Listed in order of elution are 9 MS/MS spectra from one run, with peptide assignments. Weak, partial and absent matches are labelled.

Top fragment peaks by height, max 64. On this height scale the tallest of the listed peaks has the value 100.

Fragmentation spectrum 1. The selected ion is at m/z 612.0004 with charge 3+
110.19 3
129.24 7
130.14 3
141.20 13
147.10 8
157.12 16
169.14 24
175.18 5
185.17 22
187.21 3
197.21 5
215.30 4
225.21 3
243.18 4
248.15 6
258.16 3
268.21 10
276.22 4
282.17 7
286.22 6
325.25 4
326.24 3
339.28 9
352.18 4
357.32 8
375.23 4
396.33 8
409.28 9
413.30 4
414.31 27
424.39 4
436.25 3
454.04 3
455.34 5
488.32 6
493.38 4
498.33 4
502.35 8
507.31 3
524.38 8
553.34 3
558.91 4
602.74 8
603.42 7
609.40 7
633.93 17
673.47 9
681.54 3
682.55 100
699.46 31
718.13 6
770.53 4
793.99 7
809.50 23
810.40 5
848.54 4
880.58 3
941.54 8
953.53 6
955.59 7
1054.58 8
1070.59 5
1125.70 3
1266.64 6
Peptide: IAITAPPVDGQANSHLTK with an M+1 precursor
Estimated confidence: 98%
Peak assignments: 110.19 = immonium H | 147.10 = y1+ | 157.12 = a2+ | 185.17 = b2+ | 248.15 = y2+ | 498.33 = y4+ | 633.93 = y12++ | 673.47 = y13-H2O++ | 682.55 = y13++ | 699.46 = y6+ | 718.13 = y14++ | 770.53 = y7+ | 880.58 = y8-H2O+ | 955.59 = y9+ | 1070.59 = y10+ | 1266.64 = y12+

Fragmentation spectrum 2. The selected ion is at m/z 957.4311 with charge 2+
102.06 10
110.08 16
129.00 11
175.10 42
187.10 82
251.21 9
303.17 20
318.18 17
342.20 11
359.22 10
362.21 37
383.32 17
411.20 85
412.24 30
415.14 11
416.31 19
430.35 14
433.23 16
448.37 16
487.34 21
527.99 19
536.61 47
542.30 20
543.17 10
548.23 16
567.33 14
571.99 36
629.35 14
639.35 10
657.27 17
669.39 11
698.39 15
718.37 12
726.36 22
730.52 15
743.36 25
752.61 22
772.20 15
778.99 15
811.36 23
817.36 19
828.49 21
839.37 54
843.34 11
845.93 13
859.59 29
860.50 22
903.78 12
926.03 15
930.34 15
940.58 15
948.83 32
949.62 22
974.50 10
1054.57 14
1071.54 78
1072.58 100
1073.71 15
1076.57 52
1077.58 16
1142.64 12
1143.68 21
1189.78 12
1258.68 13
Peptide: ELGEMD[-18.0106]DAPDENEALKR
Estimated confidence: 85%
Peak assignments: 102.06 = a1+ | 175.10 = y1+ | 303.17 = y2+ | 411.20 = b4-H2O+ | 412.24 = b4-H2O+ M+1 | 416.31 = y3+ | 487.34 = y4+ | 536.61 = y9++ | 542.30 = b5-H2O+ | 543.17 = b5-H2O+ M+1 | 571.99 = y10++ | 629.35 = y11++ or a6+ | 657.27 = b6+ | 730.52 = y6+ | 743.36 = y13++ | 772.20 = b7+ | 843.34 = b8+ | 859.59 = y7+ | 948.83 = precursor-H2O++ | 974.50 = y8+ | 1071.54 = y9+ | 1142.64 = y10+

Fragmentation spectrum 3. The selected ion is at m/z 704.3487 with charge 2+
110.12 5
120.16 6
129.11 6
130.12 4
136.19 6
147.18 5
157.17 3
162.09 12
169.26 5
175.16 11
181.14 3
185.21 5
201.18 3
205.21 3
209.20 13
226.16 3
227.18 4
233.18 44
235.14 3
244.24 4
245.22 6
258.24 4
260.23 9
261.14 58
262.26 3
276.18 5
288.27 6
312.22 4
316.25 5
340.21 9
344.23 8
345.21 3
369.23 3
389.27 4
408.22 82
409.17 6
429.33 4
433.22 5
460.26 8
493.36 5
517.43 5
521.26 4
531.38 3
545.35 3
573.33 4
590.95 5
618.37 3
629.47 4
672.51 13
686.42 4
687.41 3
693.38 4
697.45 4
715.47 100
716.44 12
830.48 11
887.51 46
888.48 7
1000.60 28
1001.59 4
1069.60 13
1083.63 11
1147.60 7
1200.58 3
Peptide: [+26.0157]-YAM[+15.9949]IGDPTGALTR
Estimated confidence: 85%
Peak assignments: 136.19 = immonium Y | 157.17 = y1-H2O+ | 162.09 = a1+ | 175.16 = y1+ | 233.18 = a2+ | 258.24 = y2-H2O+ | 261.14 = b2+ | 276.18 = y2+ | 389.27 = y3+ | 408.22 = b3+ | 409.17 = b3+ M+1 | 460.26 = y4+ | 493.36 = a4+ | 517.43 = y5+ | 521.26 = b4+ | 618.37 = y6+ | 693.38 = b6+ | 697.45 = y7-H2O+ | 715.47 = y7+ | 716.44 = y7+ M+1 | 830.48 = y8+ | 887.51 = y9+ | 888.48 = y9+ M+1 | 1000.60 = y10+ | 1147.60 = y11+ | 1200.58 = y12-H2O+

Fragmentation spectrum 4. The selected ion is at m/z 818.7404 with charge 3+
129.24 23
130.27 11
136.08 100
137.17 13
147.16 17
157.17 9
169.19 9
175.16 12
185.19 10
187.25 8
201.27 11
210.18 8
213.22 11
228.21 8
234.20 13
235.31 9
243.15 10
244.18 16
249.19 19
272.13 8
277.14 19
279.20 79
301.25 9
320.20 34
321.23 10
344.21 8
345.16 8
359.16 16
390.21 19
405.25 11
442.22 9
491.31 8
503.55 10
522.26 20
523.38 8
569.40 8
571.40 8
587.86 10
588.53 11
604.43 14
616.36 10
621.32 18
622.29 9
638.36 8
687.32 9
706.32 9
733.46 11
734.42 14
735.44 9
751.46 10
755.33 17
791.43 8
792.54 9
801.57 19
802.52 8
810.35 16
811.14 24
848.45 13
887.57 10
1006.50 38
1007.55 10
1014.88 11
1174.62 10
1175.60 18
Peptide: VGYIN[+0.9840]DQYVLNPTQDELKESK
Estimated confidence: 30%
Also possible: VGYINDQYVLN[+0.9840]PTQDELKESK (confidence 25%); VGYINDQYVLNPTQ[+0.9840]DELKESK (confidence 20%); VGYINDQ[+0.9840]YVLNPTQDELKESK (confidence 15%)
The doubt is over which residue is modified.
Peak assignments, taking the likeliest candidate: 136.08 = immonium Y | 147.16 = y1+ | 157.17 = b2+ | 234.20 = y2+ | 320.20 = b3+ | 405.25 = a4+ | 491.31 = y4+ | 587.86 = y10++ | 604.43 = y5+ | 733.46 = y6+ | 791.43 = b7+ | 848.45 = y7+ | 1174.62 = y10+

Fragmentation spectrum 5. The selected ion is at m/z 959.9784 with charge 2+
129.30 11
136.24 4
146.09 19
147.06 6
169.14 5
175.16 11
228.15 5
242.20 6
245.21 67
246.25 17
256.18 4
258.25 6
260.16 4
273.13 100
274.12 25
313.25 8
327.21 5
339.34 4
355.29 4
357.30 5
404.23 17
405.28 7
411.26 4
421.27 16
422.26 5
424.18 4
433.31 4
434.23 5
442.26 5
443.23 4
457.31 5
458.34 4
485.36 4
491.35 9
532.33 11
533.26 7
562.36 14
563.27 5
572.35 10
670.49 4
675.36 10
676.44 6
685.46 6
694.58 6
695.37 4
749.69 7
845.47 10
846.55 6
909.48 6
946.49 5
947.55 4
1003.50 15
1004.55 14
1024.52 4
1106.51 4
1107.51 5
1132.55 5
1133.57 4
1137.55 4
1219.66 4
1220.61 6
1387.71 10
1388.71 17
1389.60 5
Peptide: [+26.0157]-VFMQPASEGTGIIAGGAMR
Estimated confidence: 85%
Peak assignments: 175.16 = y1+ | 245.21 = a2+ | 256.18 = b2-NH3+ | 273.13 = b2+ | 404.23 = b3+ | 434.23 = y4+ | 491.35 = y5+ | 532.33 = b4+ | 562.36 = y6+ | 563.27 = y6+ M+1 | 675.36 = y7+ | 845.47 = y9+ | 846.55 = y9+ M+1 | 946.49 = y10+ | 947.55 = y10+ M+1 | 1003.50 = y11+ | 1132.55 = y12+ | 1219.66 = y13+ | 1387.71 = y15+

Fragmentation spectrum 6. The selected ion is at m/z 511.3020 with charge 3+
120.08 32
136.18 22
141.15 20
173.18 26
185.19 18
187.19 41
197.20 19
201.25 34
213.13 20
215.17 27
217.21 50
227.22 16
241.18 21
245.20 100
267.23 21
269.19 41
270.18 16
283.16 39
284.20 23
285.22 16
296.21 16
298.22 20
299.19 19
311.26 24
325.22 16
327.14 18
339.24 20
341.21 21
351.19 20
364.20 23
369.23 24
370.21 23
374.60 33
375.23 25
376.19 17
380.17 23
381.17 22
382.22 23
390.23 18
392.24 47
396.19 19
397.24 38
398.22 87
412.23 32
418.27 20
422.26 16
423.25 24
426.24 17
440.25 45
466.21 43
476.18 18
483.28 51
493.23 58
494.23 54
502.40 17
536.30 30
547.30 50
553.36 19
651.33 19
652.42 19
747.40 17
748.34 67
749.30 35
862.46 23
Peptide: not identified

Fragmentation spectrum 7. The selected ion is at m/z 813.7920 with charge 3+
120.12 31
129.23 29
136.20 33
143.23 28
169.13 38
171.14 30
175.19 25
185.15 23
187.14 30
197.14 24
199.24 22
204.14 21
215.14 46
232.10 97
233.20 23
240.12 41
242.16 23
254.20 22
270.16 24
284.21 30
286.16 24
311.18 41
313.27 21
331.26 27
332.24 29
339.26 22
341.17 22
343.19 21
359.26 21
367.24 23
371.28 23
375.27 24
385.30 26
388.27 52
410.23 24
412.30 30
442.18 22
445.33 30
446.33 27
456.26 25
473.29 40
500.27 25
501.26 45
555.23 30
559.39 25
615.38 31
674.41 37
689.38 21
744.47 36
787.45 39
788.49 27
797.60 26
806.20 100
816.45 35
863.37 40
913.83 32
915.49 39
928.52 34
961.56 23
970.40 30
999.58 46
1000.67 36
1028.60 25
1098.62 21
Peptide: AC[+57.0215]VGIITNPVNTTVAIAAEVLK[+57.0215]K
Estimated confidence: 50%
Also possible: AC[+57.0215]VGIITNPVNTTVAIAAEVLKK[+57.0215] (confidence 25%)
The doubt is over which residue is modified.
Peak assignments, taking the likeliest candidate: 204.14 = a2+ | 232.10 = b2+ | 331.26 = b3+ | 332.24 = y2+ | 388.27 = b4+ | 445.33 = y3+ | 500.27 = y9++ | 501.26 = b5+ | 744.47 = y6+ | 806.20 = y15++ | 863.37 = y16++ | 913.83 = y17++ | 928.52 = y8+ | 970.40 = y18++ | 999.58 = y9+ | 1000.67 = y9+ M+1 | 1098.62 = y10+

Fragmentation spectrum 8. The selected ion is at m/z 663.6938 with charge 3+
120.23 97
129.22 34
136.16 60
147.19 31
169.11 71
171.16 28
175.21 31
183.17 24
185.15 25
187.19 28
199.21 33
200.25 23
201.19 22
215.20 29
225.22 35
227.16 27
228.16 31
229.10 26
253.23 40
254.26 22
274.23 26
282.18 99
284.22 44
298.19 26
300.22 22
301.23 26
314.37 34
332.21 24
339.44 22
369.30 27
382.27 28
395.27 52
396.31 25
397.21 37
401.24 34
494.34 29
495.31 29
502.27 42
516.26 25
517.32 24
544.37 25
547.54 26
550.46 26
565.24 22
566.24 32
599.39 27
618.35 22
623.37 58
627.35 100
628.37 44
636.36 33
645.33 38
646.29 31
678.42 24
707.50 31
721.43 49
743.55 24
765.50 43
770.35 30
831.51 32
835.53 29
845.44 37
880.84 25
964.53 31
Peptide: [+26.0157]-AAILPDAISFEQAAASFLK
Estimated confidence: 90%
Peak assignments: 120.23 = immonium F | 147.19 = y1+ | 169.11 = b2+ | 282.18 = b3+ | 395.27 = b4+ | 494.34 = y4+ | 565.24 = y5+ | 618.35 = y6-H2O+ | 636.36 = y6+ | 678.42 = b7+ | 707.50 = y7+ | 835.53 = y8+ | 964.53 = y9+

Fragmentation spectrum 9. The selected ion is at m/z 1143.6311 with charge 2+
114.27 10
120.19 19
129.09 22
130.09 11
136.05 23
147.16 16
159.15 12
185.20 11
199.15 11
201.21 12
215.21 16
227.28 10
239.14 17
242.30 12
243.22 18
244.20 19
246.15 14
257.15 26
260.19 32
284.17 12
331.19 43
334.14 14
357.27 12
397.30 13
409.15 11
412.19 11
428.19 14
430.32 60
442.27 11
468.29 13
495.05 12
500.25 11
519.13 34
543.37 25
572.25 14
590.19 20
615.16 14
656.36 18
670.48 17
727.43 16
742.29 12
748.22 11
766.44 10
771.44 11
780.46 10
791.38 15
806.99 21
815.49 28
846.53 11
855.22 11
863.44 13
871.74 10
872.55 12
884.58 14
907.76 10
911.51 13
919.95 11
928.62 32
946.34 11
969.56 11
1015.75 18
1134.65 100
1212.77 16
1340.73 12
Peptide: [+42.0106]-VDFDADKLKENLEALLVALK
Estimated confidence: 70%
Peak assignments: 114.27 = a1+ | 120.19 = immonium F | 129.09 = y1-H2O+ | 147.16 = y1+ | 239.14 = b2-H2O+ | 243.22 = y2-NH3+ | 257.15 = b2+ | 260.19 = y2+ | 331.19 = y3+ | 412.19 = y4-H2O+ | 430.32 = y4+ | 519.13 = b4+ | 543.37 = y5+ | 572.25 = b5-H2O+ | 590.19 = b5+ | 656.36 = y6+ | 727.43 = y7+ | 884.58 = y16++ | 928.62 = b8-H2O+ | 946.34 = b8+ | 969.56 = y9+ | 1015.75 = y18++ | 1134.65 = precursor-H2O++ | 1212.77 = y11+ | 1340.73 = y12+

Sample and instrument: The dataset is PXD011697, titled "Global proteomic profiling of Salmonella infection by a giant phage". Recorded for this sample: organism: Salmonella enterica serovar Typhimurium; material: cells; medium: M9CA medium with glucose. Protease used: trypsin. The instrument used was Orbitrap Fusion Lumos. Expect fragment mass errors of up to 0.5 m/z.